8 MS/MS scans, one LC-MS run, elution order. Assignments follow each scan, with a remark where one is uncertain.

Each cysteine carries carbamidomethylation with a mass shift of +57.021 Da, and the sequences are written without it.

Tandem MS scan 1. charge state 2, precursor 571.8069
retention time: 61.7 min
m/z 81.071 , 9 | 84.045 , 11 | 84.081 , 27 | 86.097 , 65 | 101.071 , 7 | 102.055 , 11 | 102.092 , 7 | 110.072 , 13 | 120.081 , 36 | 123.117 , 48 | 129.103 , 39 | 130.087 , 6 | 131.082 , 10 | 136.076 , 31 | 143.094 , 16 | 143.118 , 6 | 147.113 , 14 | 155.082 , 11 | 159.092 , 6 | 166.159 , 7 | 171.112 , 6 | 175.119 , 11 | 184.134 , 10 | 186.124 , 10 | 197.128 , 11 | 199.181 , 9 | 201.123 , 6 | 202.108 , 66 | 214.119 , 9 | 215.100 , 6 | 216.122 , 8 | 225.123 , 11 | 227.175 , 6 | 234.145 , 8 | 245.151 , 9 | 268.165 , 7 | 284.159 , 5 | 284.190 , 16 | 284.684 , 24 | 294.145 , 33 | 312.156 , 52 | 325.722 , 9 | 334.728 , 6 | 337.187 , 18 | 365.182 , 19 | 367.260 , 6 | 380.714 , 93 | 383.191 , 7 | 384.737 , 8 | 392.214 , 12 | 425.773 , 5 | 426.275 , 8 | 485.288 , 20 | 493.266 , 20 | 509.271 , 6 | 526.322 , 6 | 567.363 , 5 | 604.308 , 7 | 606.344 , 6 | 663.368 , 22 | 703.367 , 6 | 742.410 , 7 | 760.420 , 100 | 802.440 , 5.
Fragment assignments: {"y1": 147.113, "y2": 234.145, "y4": 392.214, "y5": 493.266, "y6": 606.344, "y7": 663.368, "y8": 760.420, "y8++": 380.714, "b2": 225.123, "b3": 312.156, "b4": 383.191, "y1-H2O": 129.103, "y1-NH3": 130.087, "y8-H2O": 742.410, "b3-H2O": 294.145, "b4-H2O": 365.182, "a1": 84.045, "a2": 197.128, "a3": 284.159, "internal GL-CO": 143.118, "internal PG": 155.082, "internal GL": 171.112, "internal LS": 201.123, "internal PGL": 268.165, "immonium K-NH3": 84.081, "immonium L/I": 86.097, "immonium Q": 101.071}
ID: (pyro)-QLSAPGLTSASK 0.99
Mass error: +1.2 ppm
Share of listed intensity explained: 55%
Bonds covered: 9 of 11

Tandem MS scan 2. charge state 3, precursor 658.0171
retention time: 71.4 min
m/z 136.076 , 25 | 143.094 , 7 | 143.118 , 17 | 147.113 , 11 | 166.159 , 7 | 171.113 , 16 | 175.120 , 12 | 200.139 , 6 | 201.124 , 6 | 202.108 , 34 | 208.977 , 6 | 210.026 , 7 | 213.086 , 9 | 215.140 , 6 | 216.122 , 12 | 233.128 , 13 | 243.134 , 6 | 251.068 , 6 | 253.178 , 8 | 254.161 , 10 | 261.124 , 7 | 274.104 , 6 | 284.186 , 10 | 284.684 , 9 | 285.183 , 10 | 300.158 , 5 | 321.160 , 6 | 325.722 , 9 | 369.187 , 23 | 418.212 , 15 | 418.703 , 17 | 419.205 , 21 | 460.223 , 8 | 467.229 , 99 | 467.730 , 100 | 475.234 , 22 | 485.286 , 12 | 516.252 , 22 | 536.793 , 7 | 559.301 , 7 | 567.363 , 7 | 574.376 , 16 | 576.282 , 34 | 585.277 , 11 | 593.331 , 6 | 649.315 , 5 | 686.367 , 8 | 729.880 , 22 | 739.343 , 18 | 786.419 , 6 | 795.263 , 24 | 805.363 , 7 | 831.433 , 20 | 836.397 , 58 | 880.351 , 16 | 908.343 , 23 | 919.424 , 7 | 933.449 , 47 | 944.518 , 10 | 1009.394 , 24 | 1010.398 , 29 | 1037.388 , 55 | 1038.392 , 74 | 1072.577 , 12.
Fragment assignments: {"y1": 175.120, "y8": 831.433, "y9": 944.518, "y11": 1072.577, "y11++": 536.793, "y12++": 593.331, "y14++": 686.367, "y15++": 729.880, "y16++": 786.419, "b2": 171.113, "b3": 300.158, "y4-H2O": 485.286, "a2": 143.118}
ID: GLETLSGELGALGEAAKAER 0.90
Mass error: +1.1 ppm
Share of listed intensity explained: 13%
Bonds covered: 10 of 19

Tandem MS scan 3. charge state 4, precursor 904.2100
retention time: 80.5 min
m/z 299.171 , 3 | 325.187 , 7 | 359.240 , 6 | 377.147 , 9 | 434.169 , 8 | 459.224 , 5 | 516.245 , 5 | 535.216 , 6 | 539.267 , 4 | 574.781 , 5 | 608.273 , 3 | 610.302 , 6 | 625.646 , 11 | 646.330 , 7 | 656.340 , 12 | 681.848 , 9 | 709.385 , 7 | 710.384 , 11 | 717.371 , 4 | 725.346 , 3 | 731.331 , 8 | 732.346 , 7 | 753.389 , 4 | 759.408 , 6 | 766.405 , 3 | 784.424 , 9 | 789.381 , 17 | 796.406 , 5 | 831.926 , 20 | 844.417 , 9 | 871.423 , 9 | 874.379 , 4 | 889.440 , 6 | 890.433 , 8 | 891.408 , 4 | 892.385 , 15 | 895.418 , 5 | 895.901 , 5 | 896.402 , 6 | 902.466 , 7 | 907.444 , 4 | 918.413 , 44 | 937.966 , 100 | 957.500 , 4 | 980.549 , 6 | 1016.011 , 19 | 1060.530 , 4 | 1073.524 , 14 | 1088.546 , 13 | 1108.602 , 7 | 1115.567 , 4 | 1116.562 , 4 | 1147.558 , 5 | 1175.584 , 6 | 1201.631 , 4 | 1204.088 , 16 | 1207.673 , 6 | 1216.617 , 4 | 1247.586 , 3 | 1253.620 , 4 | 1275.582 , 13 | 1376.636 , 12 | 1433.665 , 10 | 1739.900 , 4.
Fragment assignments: {"y3": 359.240, "y6": 759.408, "y12++": 710.384, "y14++": 796.406, "y15++": 831.926, "y16++": 889.440, "y17++": 937.966, "y17+++": 625.646, "y19++": 1016.011, "y20++": 1073.524, "y23++": 1204.088, "y24++": 1253.620, "b8": 784.424, "b10": 980.549, "b11": 1108.602, "b12": 1207.673, "b18": 1739.900, "b24++": 1147.558, "b8-H2O": 766.405, "internal PVQ": 325.187, "internal GGFD": 377.147}
ID: IKEAGPSTPVQVGGFDGVPDAGDVFTVVDREDIAR 0.90
Mass error: +1.4 ppm
Share of listed intensity explained: 46%
Bonds covered: 14 of 34
Probably co-isolated: IMAEYIWIGGSGQDLR, 2+, precursor 904.95. Ions: b5 608.273, y8 789.381, y9 902.466, b7 907.444, y10 1088.546, y11 1201.631

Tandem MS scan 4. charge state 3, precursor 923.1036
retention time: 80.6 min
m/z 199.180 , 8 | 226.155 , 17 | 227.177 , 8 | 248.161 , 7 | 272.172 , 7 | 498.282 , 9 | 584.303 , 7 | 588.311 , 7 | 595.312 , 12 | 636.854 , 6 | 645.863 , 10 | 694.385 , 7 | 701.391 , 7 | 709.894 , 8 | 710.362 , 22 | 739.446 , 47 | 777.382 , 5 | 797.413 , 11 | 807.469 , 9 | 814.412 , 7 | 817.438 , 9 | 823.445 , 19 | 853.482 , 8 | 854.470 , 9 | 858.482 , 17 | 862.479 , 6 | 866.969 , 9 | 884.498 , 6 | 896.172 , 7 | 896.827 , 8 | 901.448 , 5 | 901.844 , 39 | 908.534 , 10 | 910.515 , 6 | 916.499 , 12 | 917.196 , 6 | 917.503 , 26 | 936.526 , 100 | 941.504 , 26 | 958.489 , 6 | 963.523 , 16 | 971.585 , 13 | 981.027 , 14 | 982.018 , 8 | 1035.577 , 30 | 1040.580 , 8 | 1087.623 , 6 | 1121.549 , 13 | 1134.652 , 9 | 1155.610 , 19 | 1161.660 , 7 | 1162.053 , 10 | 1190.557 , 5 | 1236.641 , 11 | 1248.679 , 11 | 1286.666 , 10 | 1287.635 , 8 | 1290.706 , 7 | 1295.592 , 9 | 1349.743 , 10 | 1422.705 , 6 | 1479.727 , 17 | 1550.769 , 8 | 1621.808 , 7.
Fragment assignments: {"y2": 272.172, "y7": 739.446, "y8": 854.470, "y9": 941.504, "y10": 1040.580, "y11": 1155.610, "y12": 1286.666, "b11": 1295.592}
ID: FR(me)APDQVSGYCWMDVSDPSAVLPR 0.90
Mass error: -0.2 ppm
Share of listed intensity explained: 17%
Bonds covered: 8 of 23
Probably co-isolated: AGVNRPDLLPKEQTNVIDLVSM(ox)LTK, 3+, precursor 923.17. Ions: y2 248.161, b5 498.282, y5 595.312, y6 694.385, b7 710.362, y7 807.469, b8 823.445, b9 936.526, y9 1035.577, y10 1134.652, y12 1349.743

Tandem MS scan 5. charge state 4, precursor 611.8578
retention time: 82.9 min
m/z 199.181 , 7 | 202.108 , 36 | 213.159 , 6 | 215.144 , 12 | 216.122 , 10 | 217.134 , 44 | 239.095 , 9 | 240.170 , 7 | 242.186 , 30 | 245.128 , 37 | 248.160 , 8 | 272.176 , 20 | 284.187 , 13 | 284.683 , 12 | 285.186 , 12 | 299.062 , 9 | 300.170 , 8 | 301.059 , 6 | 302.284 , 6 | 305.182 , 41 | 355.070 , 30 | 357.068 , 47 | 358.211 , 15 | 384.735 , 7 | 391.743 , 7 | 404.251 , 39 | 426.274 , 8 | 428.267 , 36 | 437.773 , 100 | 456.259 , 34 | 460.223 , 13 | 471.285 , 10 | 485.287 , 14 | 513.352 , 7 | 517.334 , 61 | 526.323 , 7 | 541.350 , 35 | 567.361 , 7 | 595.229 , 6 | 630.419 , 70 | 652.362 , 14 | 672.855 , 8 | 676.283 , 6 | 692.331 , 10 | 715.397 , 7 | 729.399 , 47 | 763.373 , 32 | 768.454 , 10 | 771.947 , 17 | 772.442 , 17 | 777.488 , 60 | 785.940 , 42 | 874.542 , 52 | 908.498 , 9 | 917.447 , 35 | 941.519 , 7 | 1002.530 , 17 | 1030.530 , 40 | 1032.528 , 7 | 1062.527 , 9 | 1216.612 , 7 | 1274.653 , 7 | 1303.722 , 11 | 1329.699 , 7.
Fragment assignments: {"y2": 248.160, "y3": 305.182, "y4": 404.251, "y5": 517.334, "y6": 630.419, "y7": 777.488, "y8": 874.542, "y8++": 437.773, "b2": 242.186, "b3": 428.267, "b4": 541.350, "b11": 1303.722, "b11++": 652.362, "b13++": 729.399, "b14++": 785.940, "a4": 513.352, "internal LV": 213.159, "internal PF-CO": 217.134, "internal PF": 245.128, "internal WI-CO": 272.176, "internal WI": 300.170, "internal IPF": 358.211}
ID: LKWIPELQSHAPGIPFILVGTK 0.99
Mass error: +1.2 ppm
Share of listed intensity explained: 58%
Bonds covered: 12 of 21

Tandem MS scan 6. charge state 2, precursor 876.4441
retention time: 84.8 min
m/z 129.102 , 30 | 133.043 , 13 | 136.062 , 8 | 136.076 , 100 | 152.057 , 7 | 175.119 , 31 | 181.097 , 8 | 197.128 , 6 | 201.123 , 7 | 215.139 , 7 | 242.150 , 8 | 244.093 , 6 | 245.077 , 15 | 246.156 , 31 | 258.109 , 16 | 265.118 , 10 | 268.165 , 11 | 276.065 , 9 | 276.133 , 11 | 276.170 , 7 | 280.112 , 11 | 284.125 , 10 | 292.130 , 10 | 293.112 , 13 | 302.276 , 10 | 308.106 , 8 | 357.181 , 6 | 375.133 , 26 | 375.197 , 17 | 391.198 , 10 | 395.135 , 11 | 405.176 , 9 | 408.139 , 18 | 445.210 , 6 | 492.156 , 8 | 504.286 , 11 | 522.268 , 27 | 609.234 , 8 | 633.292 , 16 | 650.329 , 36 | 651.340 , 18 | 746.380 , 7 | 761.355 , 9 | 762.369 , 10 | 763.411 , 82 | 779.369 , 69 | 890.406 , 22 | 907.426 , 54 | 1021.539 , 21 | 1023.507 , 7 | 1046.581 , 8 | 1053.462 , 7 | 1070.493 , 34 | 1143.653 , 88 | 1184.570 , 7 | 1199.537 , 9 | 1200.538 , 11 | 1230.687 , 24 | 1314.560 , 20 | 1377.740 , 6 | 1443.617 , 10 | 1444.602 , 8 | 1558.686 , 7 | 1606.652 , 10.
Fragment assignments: {"y1": 175.119, "y7": 763.411, "y11": 1143.653, "y12": 1230.687, "y13": 1377.740, "b3": 375.133, "b5": 609.234, "y7-NH3": 746.380, "internal PGL": 268.165, "immonium C(cam)": 133.043}
ID: VDCFSPGLIPSSGLFR 0.90
Mass error: +1.4 ppm
Share of listed intensity explained: 25%
Bonds covered: 5 of 15
Probably co-isolated: FKDIFQEIYEDEYQEQFEAR, 3+, precursor 876.40. Ions: y2 246.156, b2 276.170, y3 375.197, b3 391.198, y4 522.268, y5 650.329, y6 779.369, y7 907.426, b8 1021.539, y8 1070.493, y9 1199.537, y10 1314.560

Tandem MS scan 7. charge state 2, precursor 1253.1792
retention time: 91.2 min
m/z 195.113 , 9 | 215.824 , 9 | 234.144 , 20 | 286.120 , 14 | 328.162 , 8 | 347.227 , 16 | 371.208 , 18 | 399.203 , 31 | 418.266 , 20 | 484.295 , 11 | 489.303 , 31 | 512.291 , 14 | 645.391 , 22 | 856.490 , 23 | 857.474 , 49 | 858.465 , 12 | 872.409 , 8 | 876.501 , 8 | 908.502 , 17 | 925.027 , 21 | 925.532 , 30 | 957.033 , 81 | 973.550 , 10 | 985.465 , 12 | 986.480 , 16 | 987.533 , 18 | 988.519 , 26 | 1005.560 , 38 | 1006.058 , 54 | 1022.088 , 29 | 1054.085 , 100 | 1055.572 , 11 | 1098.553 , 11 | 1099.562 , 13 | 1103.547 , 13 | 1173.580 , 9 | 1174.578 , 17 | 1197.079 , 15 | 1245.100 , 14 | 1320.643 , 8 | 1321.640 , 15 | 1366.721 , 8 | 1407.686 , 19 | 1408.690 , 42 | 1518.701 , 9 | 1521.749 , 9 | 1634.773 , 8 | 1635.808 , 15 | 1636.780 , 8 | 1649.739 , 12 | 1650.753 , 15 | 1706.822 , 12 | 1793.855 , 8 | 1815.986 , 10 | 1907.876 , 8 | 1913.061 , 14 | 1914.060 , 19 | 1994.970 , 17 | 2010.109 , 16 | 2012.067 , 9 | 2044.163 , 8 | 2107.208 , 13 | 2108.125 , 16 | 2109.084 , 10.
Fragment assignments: {"y17": 1815.986, "y17++": 908.502, "y18": 1913.061, "y18++": 957.033, "y19": 2010.109, "y19++": 1005.560, "y20++": 1054.085, "b5": 328.162, "b6": 399.203, "y17-CH4SO++": 876.501, "y18-CH4SO++": 925.027, "y20-CH4SO++": 1022.088, "y18-CH4SO++ isotope": 925.532, "y19++ isotope": 1006.058, "y18 isotope": 1914.060}
ID: AAGAGAPPPPPLAASSAPLTYVM(ox)LLR 0.60

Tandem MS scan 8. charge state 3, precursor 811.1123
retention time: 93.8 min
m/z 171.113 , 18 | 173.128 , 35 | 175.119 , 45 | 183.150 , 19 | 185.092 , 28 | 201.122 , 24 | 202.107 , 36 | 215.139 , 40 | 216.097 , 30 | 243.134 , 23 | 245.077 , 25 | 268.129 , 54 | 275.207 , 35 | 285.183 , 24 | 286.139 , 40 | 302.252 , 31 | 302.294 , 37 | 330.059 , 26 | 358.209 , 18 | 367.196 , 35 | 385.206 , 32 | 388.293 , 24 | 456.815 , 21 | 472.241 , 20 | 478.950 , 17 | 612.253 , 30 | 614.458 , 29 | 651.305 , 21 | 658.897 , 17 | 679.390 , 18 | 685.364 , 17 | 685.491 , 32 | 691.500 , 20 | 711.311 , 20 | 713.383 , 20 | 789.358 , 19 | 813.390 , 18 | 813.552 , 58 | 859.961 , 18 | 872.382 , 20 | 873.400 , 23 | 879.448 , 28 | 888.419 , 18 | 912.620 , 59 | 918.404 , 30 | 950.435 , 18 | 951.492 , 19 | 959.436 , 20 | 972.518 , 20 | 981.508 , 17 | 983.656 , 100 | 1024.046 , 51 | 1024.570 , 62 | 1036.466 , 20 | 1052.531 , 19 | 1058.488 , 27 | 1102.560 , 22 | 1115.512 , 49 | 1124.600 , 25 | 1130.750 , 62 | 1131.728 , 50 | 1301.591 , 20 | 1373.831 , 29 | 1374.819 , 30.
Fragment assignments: {"y2": 275.207, "y3": 388.293, "y5": 614.458, "y6": 685.491, "y7": 813.552, "y8": 912.620, "y8++": 456.815, "y9": 983.656, "y10": 1130.750, "y11++": 658.897, "y12": 1373.831, "y15++": 859.961, "y18++": 1024.046, "b2": 185.092, "b3": 286.139, "b4": 385.206, "b5": 472.241, "b7": 713.383, "b10": 1058.488, "b11": 1115.512, "b12": 1301.591, "b3-H2O": 268.129, "b4-H2O": 367.196, "internal AV": 171.113, "internal TV-CO": 173.128, "internal TV": 201.122, "internal SQ": 216.097}
ID: SPTVSQLDTEGWFAVQALILKK 0.99
Mass error: -0.3 ppm
Share of listed intensity explained: 51%
Bonds covered: 15 of 21

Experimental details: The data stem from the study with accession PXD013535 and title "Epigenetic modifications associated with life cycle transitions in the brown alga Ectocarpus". The sample was obtained from Ectocarpus siliculosus. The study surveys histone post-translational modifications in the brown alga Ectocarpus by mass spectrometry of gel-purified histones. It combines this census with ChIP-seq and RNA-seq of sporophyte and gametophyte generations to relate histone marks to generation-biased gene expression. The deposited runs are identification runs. Conditions of this sample: strain: Ec32; material: histones from isolated nuclei; extract: acid-extracted histones, SDS-PAGE gel band, protease digest. The protein sample was treated with trypsin for digestion. Fragmentation was carried out by HCD, with Q Exactive HF-X as the instrument.